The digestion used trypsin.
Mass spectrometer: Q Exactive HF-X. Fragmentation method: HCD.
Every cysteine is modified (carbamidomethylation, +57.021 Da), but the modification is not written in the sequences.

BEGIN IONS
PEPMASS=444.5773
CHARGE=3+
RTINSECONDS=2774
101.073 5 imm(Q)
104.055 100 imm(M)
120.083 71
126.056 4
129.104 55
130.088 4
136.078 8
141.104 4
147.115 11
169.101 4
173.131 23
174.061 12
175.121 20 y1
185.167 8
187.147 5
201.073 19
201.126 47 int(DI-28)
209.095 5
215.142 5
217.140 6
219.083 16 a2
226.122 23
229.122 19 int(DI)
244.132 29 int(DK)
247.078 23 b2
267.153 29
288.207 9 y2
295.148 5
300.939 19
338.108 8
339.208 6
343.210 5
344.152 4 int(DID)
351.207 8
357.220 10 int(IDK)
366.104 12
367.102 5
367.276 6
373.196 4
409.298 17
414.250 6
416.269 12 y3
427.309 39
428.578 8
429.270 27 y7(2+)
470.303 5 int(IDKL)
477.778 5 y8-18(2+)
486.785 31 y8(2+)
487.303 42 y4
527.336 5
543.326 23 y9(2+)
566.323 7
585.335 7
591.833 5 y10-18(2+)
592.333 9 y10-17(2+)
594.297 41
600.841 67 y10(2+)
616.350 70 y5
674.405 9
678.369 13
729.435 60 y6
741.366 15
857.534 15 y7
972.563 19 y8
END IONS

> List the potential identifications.
MDIDKLEAQIR (99%)

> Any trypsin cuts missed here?
Yes, 1: after K5.